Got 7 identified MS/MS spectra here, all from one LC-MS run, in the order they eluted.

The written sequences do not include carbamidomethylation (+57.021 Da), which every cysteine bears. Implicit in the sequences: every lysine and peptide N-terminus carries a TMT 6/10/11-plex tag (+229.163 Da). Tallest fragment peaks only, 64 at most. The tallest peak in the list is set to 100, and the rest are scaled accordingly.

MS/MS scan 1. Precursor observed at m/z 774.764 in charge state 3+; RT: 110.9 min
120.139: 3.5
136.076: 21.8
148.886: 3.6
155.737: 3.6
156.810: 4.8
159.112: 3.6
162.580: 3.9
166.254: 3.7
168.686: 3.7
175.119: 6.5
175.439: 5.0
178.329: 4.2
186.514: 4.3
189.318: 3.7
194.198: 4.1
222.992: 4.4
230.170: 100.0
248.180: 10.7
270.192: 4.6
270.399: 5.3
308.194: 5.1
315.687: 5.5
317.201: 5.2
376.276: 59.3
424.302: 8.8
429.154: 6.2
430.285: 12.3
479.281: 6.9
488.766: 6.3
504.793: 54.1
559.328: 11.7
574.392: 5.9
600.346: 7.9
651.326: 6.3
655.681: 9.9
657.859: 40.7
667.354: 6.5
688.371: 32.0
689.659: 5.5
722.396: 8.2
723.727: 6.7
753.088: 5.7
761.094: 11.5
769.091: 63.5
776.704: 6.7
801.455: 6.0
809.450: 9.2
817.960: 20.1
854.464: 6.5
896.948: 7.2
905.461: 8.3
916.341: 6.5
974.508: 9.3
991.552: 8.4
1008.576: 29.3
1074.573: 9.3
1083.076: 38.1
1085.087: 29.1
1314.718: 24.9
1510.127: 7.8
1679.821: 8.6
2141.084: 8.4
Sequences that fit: {"SLEELRLEDYQANRK": "confident, 99%"}
Monoisotopic mass: 2321.2745 Da; Bond coverage: 9 of 14; Taxon: Homo sapiens; Order not shown by the fragments: L7-E8, Y10-R14
Matched peaks:
120.139: 3.5 (?)
136.076: 21.8 (immonium Y)
148.886: 3.6 (?)
155.737: 3.6 (?)
156.810: 4.8 (?)
159.112: 3.6 (?)
162.580: 3.9 (?)
166.254: 3.7 (?)
168.686: 3.7 (?)
175.119: 6.5 (?)
175.439: 5.0 (?)
178.329: 4.2 (?)
186.514: 4.3 (?)
189.318: 3.7 (?)
194.198: 4.1 (?)
222.992: 4.4 (?)
230.170: 100.0 (tag ion)
248.180: 10.7 (?)
270.192: 4.6 (internal-LR)
270.399: 5.3 (?)
308.194: 5.1 (?)
315.687: 5.5 (?)
317.201: 5.2 (b1)
376.276: 59.3 (y1)
424.302: 8.8 (?)
429.154: 6.2 (?)
430.285: 12.3 (b2)
479.281: 6.9 (b6++)
488.766: 6.3 (?)
504.793: 54.1 (y6++)
559.328: 11.7 (b3)
574.392: 5.9 (?)
600.346: 7.9 (b8++)
651.326: 6.3 (?)
655.681: 9.9 (?)
657.859: 40.7 (b9++)
667.354: 6.5 (?)
688.371: 32.0 (b4)
689.659: 5.5 (?)
722.396: 8.2 (?)
723.727: 6.7 (?)
753.088: 5.7 (?)
761.094: 11.5 (?)
769.091: 63.5 (precursor-NH3+++)
776.704: 6.7 (?)
801.455: 6.0 (b5)
809.450: 9.2 (y11-NH3++)
817.960: 20.1 (y11++)
854.464: 6.5 (?)
896.948: 7.2 (?)
905.461: 8.3 (?)
916.341: 6.5 (?)
974.508: 9.3 (?)
991.552: 8.4 (y6-NH3)
1008.576: 29.3 (y6)
1074.573: 9.3 (?)
1083.076: 38.1 (?)
1085.087: 29.1 (?)
1314.718: 24.9 (b9)
1510.127: 7.8 (?)
1679.821: 8.6 (?)
2141.084: 8.4 (?)

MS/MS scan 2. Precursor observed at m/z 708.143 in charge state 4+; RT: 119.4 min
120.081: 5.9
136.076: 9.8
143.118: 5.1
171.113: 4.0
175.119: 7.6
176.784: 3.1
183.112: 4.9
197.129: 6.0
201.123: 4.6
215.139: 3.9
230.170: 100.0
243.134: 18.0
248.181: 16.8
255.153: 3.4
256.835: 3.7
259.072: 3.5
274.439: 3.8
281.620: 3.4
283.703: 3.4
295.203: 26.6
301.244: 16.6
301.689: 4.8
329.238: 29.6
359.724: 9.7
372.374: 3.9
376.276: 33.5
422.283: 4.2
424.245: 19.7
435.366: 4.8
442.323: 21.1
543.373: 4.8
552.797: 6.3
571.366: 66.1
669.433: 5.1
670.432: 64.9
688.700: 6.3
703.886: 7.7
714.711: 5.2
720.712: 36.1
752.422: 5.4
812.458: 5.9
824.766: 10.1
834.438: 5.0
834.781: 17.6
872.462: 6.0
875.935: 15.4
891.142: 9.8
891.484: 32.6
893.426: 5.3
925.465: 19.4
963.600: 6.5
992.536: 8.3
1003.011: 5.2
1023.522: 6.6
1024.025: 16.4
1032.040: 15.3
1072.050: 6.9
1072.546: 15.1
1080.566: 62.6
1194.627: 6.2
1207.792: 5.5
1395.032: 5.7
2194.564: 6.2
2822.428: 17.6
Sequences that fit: {"VLEVPPVVYSRQEQEEEGRK": "confident, 99%"}
Monoisotopic mass: 2828.5438 Da; Bond coverage: 11 of 19; Taxon: Homo sapiens; Order not shown by the fragments: P6-V7, V8-E13, Q14-E15, G18-R19
Matched peaks:
120.081: 5.9 (?)
136.076: 9.8 (immonium Y)
143.118: 5.1 (?)
171.113: 4.0 (?)
175.119: 7.6 (?)
176.784: 3.1 (?)
183.112: 4.9 (?)
197.129: 6.0 (internal-VP)
201.123: 4.6 (?)
215.139: 3.9 (internal-LE-CO)
230.170: 100.0 (tag ion)
243.134: 18.0 (internal-LE)
248.181: 16.8 (?)
255.153: 3.4 (?)
256.835: 3.7 (?)
259.072: 3.5 (?)
274.439: 3.8 (?)
281.620: 3.4 (?)
283.703: 3.4 (?)
295.203: 26.6 (y3++)
301.244: 16.6 (a1)
301.689: 4.8 (?)
329.238: 29.6 (b1)
359.724: 9.7 (y4++)
372.374: 3.9 (?)
376.276: 33.5 (y1)
422.283: 4.2 (?)
424.245: 19.7 (y5++)
435.366: 4.8 (?)
442.323: 21.1 (b2)
543.373: 4.8 (a3)
552.797: 6.3 (y7++)
571.366: 66.1 (b3)
669.433: 5.1 (?)
670.432: 64.9 (b4)
688.700: 6.3 (?)
703.886: 7.7 (precursor-NH3++++)
714.711: 5.2 (?)
720.712: 36.1 (y16+++)
752.422: 5.4 (?)
812.458: 5.9 (?)
824.766: 10.1 (?)
834.438: 5.0 (y19+++)
834.781: 17.6 (?)
872.462: 6.0 (?)
875.935: 15.4 (y12-NH3++)
891.142: 9.8 (?)
891.484: 32.6 (?)
893.426: 5.3 (?)
925.465: 19.4 (y13-NH3++)
963.600: 6.5 (b7)
992.536: 8.3 (?)
1003.011: 5.2 (?)
1023.522: 6.6 (y15-NH3++)
1024.025: 16.4 (?)
1032.040: 15.3 (y15++)
1072.050: 6.9 (y16-NH3++)
1072.546: 15.1 (y16-NH3++ M+1)
1080.566: 62.6 (y16++)
1194.627: 6.2 (y18++)
1207.792: 5.5 (?)
1395.032: 5.7 (?)
2194.564: 6.2 (?)
2822.428: 17.6 (?)

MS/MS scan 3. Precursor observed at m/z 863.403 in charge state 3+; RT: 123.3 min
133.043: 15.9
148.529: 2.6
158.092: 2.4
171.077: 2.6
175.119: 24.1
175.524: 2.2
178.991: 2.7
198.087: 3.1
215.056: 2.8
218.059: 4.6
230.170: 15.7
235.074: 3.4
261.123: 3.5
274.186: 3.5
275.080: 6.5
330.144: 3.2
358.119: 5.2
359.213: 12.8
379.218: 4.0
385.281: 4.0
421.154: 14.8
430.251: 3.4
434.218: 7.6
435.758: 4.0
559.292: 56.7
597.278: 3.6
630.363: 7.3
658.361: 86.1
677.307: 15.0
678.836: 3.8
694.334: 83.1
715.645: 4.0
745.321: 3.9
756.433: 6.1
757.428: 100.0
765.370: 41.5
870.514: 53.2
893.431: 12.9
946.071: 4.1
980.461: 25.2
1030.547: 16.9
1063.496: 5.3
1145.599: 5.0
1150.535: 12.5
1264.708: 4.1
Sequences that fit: {"EAEVVLCGGTESM(ox)SQAPYCVR": "confident, 99%"}
Monoisotopic mass: 2587.1920 Da; Bond coverage: 15 of 20; Taxon: Homo sapiens; Order not shown by the fragments: G8-M13
Matched peaks:
133.043: 15.9 (immonium C(cam))
148.529: 2.6 (?)
158.092: 2.4 (y1-NH3)
171.077: 2.6 (?)
175.119: 24.1 (y1)
175.524: 2.2 (?)
178.991: 2.7 (?)
198.087: 3.1 (?)
215.056: 2.8 (?)
218.059: 4.6 (internal-CG)
230.170: 15.7 (tag ion)
235.074: 3.4 (internal-SM(ox))
261.123: 3.5 (internal-PY)
274.186: 3.5 (y2)
275.080: 6.5 (internal-CGG)
330.144: 3.2 (?)
358.119: 5.2 (?)
359.213: 12.8 (b1)
379.218: 4.0 (?)
385.281: 4.0 (?)
421.154: 14.8 (internal-PYC)
430.251: 3.4 (b2)
434.218: 7.6 (y3)
435.758: 4.0 (?)
559.292: 56.7 (b3)
597.278: 3.6 (y4)
630.363: 7.3 (a4)
658.361: 86.1 (b4)
677.307: 15.0 (y5-NH3)
678.836: 3.8 (?)
694.334: 83.1 (y5)
715.645: 4.0 (?)
745.321: 3.9 (?)
756.433: 6.1 (?)
757.428: 100.0 (b5)
765.370: 41.5 (y6)
870.514: 53.2 (b6)
893.431: 12.9 (y7)
946.071: 4.1 (?)
980.461: 25.2 (y8)
1030.547: 16.9 (b7)
1063.496: 5.3 (y9-CH4SO)
1145.599: 5.0 (?)
1150.535: 12.5 (y10-CH4SO)
1264.708: 4.1 (?)

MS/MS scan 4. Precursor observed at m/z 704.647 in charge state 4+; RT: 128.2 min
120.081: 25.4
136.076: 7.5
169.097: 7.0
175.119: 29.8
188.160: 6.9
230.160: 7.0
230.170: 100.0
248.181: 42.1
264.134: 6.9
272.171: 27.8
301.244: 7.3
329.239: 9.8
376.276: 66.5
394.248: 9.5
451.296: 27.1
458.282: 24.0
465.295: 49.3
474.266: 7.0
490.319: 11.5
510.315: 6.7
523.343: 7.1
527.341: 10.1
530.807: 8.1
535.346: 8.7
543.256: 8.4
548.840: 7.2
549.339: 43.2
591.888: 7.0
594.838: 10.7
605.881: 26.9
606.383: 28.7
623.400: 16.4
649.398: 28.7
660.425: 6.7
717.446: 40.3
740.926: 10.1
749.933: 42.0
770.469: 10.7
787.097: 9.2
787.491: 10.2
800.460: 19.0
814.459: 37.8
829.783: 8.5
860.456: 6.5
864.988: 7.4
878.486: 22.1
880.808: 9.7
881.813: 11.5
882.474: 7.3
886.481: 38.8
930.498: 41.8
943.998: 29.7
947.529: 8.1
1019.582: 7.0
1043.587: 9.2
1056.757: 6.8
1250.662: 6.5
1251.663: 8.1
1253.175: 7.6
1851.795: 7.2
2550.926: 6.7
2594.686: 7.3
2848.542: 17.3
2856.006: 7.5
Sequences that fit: {"VENKPALSSNEQLCFLVRPR": "confident, 99%"}
Monoisotopic mass: 2814.5580 Da; Bond coverage: 14 of 19; Taxon: Homo sapiens; Order not shown by the fragments: N3-K4, P5-A6, S9-N10, F15-L16, V17-R18
Matched peaks:
120.081: 25.4 (immonium F)
136.076: 7.5 (?)
169.097: 7.0 (internal-PA)
175.119: 29.8 (y1)
188.160: 6.9 (?)
230.160: 7.0 (?)
230.170: 100.0 (tag ion)
248.181: 42.1 (?)
264.134: 6.9 (?)
272.171: 27.8 (y2)
301.244: 7.3 (a1)
329.239: 9.8 (b1)
376.276: 66.5 (?)
394.248: 9.5 (y6++)
451.296: 27.1 (?)
458.282: 24.0 (b2)
465.295: 49.3 (b4++)
474.266: 7.0 (y7++)
490.319: 11.5 (?)
510.315: 6.7 (y4-NH3)
523.343: 7.1 (?)
527.341: 10.1 (y4)
530.807: 8.1 (y8++)
535.346: 8.7 (?)
543.256: 8.4 (?)
548.840: 7.2 (?)
549.339: 43.2 (b6++)
591.888: 7.0 (?)
594.838: 10.7 (y9++)
605.881: 26.9 (b7++)
606.383: 28.7 (b7++ M+1)
623.400: 16.4 (y5-NH3)
649.398: 28.7 (b8++)
660.425: 6.7 (?)
717.446: 40.3 (?)
740.926: 10.1 (b10-H2O++)
749.933: 42.0 (b10++)
770.469: 10.7 (y6-NH3)
787.097: 9.2 (?)
787.491: 10.2 (y6)
800.460: 19.0 (?)
814.459: 37.8 (b11++)
829.783: 8.5 (y19+++)
860.456: 6.5 (?)
864.988: 7.4 (?)
878.486: 22.1 (b12++)
880.808: 9.7 (?)
881.813: 11.5 (?)
882.474: 7.3 (?)
886.481: 38.8 (?)
930.498: 41.8 (y7-NH3)
943.998: 29.7 (y16++)
947.529: 8.1 (y7)
1019.582: 7.0 (?)
1043.587: 9.2 (y8-NH3)
1056.757: 6.8 (?)
1250.662: 6.5 (?)
1251.663: 8.1 (?)
1253.175: 7.6 (?)
1851.795: 7.2 (?)
2550.926: 6.7 (?)
2594.686: 7.3 (?)
2848.542: 17.3 (?)
2856.006: 7.5 (?)

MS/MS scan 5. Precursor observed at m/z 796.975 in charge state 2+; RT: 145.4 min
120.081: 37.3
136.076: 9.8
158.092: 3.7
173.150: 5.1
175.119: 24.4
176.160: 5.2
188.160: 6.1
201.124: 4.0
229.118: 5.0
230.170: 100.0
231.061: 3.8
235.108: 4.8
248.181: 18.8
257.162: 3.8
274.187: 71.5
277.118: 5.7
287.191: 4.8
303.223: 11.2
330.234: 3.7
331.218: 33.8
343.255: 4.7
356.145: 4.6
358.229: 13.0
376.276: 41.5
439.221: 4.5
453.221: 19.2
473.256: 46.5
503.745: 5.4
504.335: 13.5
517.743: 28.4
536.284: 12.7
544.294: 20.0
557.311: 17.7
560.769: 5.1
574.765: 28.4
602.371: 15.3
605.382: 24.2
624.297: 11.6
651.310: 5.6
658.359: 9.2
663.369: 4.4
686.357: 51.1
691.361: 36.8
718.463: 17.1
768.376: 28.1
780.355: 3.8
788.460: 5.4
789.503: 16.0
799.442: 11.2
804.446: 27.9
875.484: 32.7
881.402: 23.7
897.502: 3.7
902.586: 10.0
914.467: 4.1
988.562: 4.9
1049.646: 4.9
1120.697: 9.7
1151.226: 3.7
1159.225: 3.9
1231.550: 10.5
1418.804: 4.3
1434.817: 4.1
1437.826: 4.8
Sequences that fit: {"QDAFLALTQK": "confident, 99%"}
Monoisotopic mass: 1591.9339 Da; Bond coverage: 9 of 9; Taxon: Homo sapiens; Order not shown by the fragments: none
Matched peaks:
120.081: 37.3 (immonium F)
136.076: 9.8 (?)
158.092: 3.7 (?)
173.150: 5.1 (?)
175.119: 24.4 (?)
176.160: 5.2 (?)
188.160: 6.1 (?)
201.124: 4.0 (?)
229.118: 5.0 (?)
230.170: 100.0 (tag ion)
231.061: 3.8 (?)
235.108: 4.8 (?)
248.181: 18.8 (?)
257.162: 3.8 (?)
274.187: 71.5 (?)
277.118: 5.7 (?)
287.191: 4.8 (?)
303.223: 11.2 (?)
330.234: 3.7 (a1)
331.218: 33.8 (?)
343.255: 4.7 (?)
356.145: 4.6 (?)
358.229: 13.0 (b1)
376.276: 41.5 (y1)
439.221: 4.5 (?)
453.221: 19.2 (?)
473.256: 46.5 (b2)
503.745: 5.4 (?)
504.335: 13.5 (y2)
517.743: 28.4 (?)
536.284: 12.7 (?)
544.294: 20.0 (b3)
557.311: 17.7 (?)
560.769: 5.1 (?)
574.765: 28.4 (?)
602.371: 15.3 (?)
605.382: 24.2 (y3)
624.297: 11.6 (?)
651.310: 5.6 (?)
658.359: 9.2 (?)
663.369: 4.4 (a4)
686.357: 51.1 (?)
691.361: 36.8 (b4)
718.463: 17.1 (y4)
768.376: 28.1 (?)
780.355: 3.8 (?)
788.460: 5.4 (precursor-NH3++)
789.503: 16.0 (y5)
799.442: 11.2 (?)
804.446: 27.9 (b5)
875.484: 32.7 (b6)
881.402: 23.7 (?)
897.502: 3.7 (?)
902.586: 10.0 (y6)
914.467: 4.1 (?)
988.562: 4.9 (b7)
1049.646: 4.9 (y7)
1120.697: 9.7 (y8)
1151.226: 3.7 (?)
1159.225: 3.9 (?)
1231.550: 10.5 (?)
1418.804: 4.3 (?)
1434.817: 4.1 (?)
1437.826: 4.8 (?)
Looks chimeric with: TPEELDDSDFETEDFDVR/3 at m/z 796.69, with y1 175.119, y2 274.187, y4 536.284, b3 557.311, y5 651.310, b4 686.357, y6 780.355, b5 799.442, y7 881.402, b6 914.467, b9 1231.550

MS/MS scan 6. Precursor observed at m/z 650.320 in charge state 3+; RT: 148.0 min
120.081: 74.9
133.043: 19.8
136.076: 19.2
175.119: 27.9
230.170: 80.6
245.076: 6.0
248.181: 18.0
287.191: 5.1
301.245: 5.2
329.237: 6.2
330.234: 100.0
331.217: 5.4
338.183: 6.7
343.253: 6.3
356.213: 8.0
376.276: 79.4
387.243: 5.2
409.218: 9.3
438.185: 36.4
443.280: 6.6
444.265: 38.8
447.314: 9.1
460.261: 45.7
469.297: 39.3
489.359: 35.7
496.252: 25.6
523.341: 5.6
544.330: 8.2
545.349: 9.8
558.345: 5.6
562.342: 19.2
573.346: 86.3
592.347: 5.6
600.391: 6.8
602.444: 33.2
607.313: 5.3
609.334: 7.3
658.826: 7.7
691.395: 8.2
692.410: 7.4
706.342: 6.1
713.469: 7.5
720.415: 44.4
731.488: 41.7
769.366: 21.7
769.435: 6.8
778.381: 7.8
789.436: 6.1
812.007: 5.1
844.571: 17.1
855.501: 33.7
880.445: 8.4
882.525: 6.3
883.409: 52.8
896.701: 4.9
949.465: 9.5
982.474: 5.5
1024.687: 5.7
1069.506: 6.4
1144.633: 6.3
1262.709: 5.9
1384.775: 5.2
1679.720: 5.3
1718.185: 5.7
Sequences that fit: {"TELFCSVNCLSAYR": "confident, 99%"}
Monoisotopic mass: 1947.9386 Da; Bond coverage: 13 of 13; Taxon: Homo sapiens; Order not shown by the fragments: none
Matched peaks:
120.081: 74.9 (immonium F)
133.043: 19.8 (immonium C(cam))
136.076: 19.2 (immonium Y)
175.119: 27.9 (y1)
230.170: 80.6 (tag ion)
245.076: 6.0 (?)
248.181: 18.0 (?)
287.191: 5.1 (?)
301.245: 5.2 (?)
329.237: 6.2 (?)
330.234: 100.0 (?)
331.217: 5.4 (b1)
338.183: 6.7 (y2)
343.253: 6.3 (?)
356.213: 8.0 (?)
376.276: 79.4 (?)
387.243: 5.2 (?)
409.218: 9.3 (y3)
438.185: 36.4 (?)
443.280: 6.6 (?)
444.265: 38.8 (?)
447.314: 9.1 (?)
460.261: 45.7 (b2)
469.297: 39.3 (?)
489.359: 35.7 (?)
496.252: 25.6 (y4)
523.341: 5.6 (?)
544.330: 8.2 (?)
545.349: 9.8 (a3)
558.345: 5.6 (?)
562.342: 19.2 (?)
573.346: 86.3 (b3)
592.347: 5.6 (?)
600.391: 6.8 (?)
602.444: 33.2 (?)
607.313: 5.3 (?)
609.334: 7.3 (y5)
658.826: 7.7 (?)
691.395: 8.2 (?)
692.410: 7.4 (?)
706.342: 6.1 (?)
713.469: 7.5 (?)
720.415: 44.4 (b4)
731.488: 41.7 (?)
769.366: 21.7 (y6)
769.435: 6.8 (?)
778.381: 7.8 (?)
789.436: 6.1 (?)
812.007: 5.1 (?)
844.571: 17.1 (?)
855.501: 33.7 (?)
880.445: 8.4 (b5)
882.525: 6.3 (?)
883.409: 52.8 (y7)
896.701: 4.9 (?)
949.465: 9.5 (b6-H2O)
982.474: 5.5 (y8)
1024.687: 5.7 (?)
1069.506: 6.4 (y9)
1144.633: 6.3 (?)
1262.709: 5.9 (?)
1384.775: 5.2 (?)
1679.720: 5.3 (?)
1718.185: 5.7 (?)

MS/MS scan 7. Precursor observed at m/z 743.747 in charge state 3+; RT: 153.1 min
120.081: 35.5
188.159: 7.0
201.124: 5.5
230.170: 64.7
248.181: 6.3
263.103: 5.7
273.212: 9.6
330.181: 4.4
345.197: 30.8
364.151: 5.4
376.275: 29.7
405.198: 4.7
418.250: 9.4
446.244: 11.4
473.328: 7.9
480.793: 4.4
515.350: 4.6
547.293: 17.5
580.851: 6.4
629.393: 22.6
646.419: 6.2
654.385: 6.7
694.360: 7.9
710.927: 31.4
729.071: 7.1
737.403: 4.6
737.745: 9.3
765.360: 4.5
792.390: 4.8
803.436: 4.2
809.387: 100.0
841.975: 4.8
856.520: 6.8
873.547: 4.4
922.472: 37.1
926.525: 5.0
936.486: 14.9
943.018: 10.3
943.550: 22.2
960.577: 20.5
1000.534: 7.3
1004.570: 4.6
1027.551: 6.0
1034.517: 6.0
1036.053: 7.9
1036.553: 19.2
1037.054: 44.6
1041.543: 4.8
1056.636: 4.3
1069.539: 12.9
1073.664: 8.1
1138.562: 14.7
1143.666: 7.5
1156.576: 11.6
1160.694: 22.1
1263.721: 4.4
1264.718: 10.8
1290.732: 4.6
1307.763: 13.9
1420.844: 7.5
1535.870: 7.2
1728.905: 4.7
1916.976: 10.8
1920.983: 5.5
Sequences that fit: {"DTTFDLFSISNINRK": "confident, 99%"}
Monoisotopic mass: 2228.2207 Da; Bond coverage: 12 of 14; Taxon: Homo sapiens; Order not shown by the fragments: N11-I12, N13-R14
Matched peaks:
120.081: 35.5 (immonium F)
188.159: 7.0 (?)
201.124: 5.5 (internal-SI)
230.170: 64.7 (tag ion)
248.181: 6.3 (?)
263.103: 5.7 (internal-FD)
273.212: 9.6 (?)
330.181: 4.4 (?)
345.197: 30.8 (b1)
364.151: 5.4 (internal-TFD)
376.275: 29.7 (y1)
405.198: 4.7 (?)
418.250: 9.4 (a2)
446.244: 11.4 (b2)
473.328: 7.9 (?)
480.793: 4.4 (y6++)
515.350: 4.6 (y2-NH3)
547.293: 17.5 (b3)
580.851: 6.4 (y8++)
629.393: 22.6 (y3-NH3)
646.419: 6.2 (y3)
654.385: 6.7 (y9++)
694.360: 7.9 (b4)
710.927: 31.4 (y10++)
729.071: 7.1 (?)
737.403: 4.6 (?)
737.745: 9.3 (precursor-H2O+++)
765.360: 4.5 (?)
792.390: 4.8 (?)
803.436: 4.2 (?)
809.387: 100.0 (b5)
841.975: 4.8 (y12++)
856.520: 6.8 (y5-NH3)
873.547: 4.4 (y5)
922.472: 37.1 (b6)
926.525: 5.0 (?)
936.486: 14.9 (?)
943.018: 10.3 (y14++)
943.550: 22.2 (y6-NH3)
960.577: 20.5 (y6)
1000.534: 7.3 (?)
1004.570: 4.6 (?)
1027.551: 6.0 (?)
1034.517: 6.0 (?)
1036.053: 7.9 (?)
1036.553: 19.2 (?)
1037.054: 44.6 (?)
1041.543: 4.8 (a7)
1056.636: 4.3 (y7-NH3)
1069.539: 12.9 (b7)
1073.664: 8.1 (y7)
1138.562: 14.7 (b8-H2O)
1143.666: 7.5 (y8-NH3)
1156.576: 11.6 (b8)
1160.694: 22.1 (y8)
1263.721: 4.4 (?)
1264.718: 10.8 (?)
1290.732: 4.6 (y9-NH3)
1307.763: 13.9 (y9)
1420.844: 7.5 (y10)
1535.870: 7.2 (y11)
1728.905: 4.7 (?)
1916.976: 10.8 (?)
1920.983: 5.5 (?)

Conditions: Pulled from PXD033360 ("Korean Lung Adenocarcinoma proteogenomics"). Organism(s): Homo sapiens. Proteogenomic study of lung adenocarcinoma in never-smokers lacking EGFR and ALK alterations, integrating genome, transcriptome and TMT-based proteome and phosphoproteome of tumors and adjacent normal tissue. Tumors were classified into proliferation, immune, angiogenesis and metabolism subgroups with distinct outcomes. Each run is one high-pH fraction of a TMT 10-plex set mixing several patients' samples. Sample details: material: lung tissue; clinical group: never-smoker lung adenocarcinoma without EGFR or ALK alteration; extract: tryptic peptides, high-pH reversed-phase fraction, global proteome; fraction: 12. Protease: trypsin. Spectra from Q Exactive, fragmentation method HCD.